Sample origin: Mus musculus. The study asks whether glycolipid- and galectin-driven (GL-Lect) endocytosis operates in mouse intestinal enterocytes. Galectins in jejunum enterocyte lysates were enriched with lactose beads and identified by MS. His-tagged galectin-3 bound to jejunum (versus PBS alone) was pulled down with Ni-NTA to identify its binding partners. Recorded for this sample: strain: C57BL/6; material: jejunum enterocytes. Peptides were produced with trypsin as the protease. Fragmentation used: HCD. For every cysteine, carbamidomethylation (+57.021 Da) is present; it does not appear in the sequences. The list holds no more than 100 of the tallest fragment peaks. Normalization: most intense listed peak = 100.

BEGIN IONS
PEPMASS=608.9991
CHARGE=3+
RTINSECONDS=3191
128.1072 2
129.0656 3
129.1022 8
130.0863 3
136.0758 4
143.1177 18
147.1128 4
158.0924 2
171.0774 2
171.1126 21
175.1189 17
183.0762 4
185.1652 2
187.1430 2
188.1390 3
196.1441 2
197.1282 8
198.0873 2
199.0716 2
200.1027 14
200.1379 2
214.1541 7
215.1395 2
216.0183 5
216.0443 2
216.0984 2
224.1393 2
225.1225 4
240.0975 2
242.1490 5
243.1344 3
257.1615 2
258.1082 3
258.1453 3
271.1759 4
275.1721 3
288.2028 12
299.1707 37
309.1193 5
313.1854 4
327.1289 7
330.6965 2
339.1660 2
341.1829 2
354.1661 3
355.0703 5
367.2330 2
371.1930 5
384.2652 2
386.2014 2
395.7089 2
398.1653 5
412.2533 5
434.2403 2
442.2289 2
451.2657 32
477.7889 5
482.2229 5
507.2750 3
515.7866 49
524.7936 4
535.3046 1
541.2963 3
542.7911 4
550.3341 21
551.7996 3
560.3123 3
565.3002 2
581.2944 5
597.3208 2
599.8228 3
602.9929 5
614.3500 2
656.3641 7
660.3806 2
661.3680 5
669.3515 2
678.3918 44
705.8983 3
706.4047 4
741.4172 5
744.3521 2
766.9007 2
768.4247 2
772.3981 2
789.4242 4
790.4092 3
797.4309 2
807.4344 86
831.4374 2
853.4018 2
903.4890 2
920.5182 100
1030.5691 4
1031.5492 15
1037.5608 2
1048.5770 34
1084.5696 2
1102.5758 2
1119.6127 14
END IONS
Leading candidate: QSQAVIEDARLPLEQK
Confidence: 0.90
Also possible: n/a
Modifications: none | Elemental formula: C78H133N23O27 | Matched intensity: 11% | Bond coverage: 10 of 15 | Source protein: Ras GTPase-activating-like protein IQGAP2 (Iqgap2, Q3UQ44) | Taxon: Mus musculus | Precursor neutral mass: 1823.975 Da
Matched peaks:
y1+	147.1128
y2+	275.1721
y5+	614.3500
y8++	477.7889
y9++	535.3046
y10++	599.8228
y11++	656.3641
y12++	705.8983
y13++	741.4172
b2+	216.0984
y1-H2O+	129.1022
y1-NH3+	130.0863
y2-H2O+	257.1615
y2-NH3+	258.1453
y3-H2O+	386.2014
y5-NH3+	597.3208
b2-H2O+	198.0873
b2-NH3+	199.0716
b3-NH3+	327.1289
b4-NH3+	398.1653
b8-H2O+	853.4018
b14-H2O++	766.9007
b15-NH3++	831.4374
p-H2O+++	602.9929
y12++ isotope	706.4047
Probably co-isolated: VAQLEQVYIR, 2+, precursor 609.85. Ions: b2+ 171.1126, y1+ 175.1189, y2+ 288.2028, b3+ 299.1707, b4+ 412.2533, y3+ 451.2657, b5+ 541.2963, y4+ 550.3341, b6+ 669.3515, y5+ 678.3918, b7+ 768.4247, y6+ 807.4344, y7+ 920.5182, y8+ 1048.5770, y9+ 1119.6127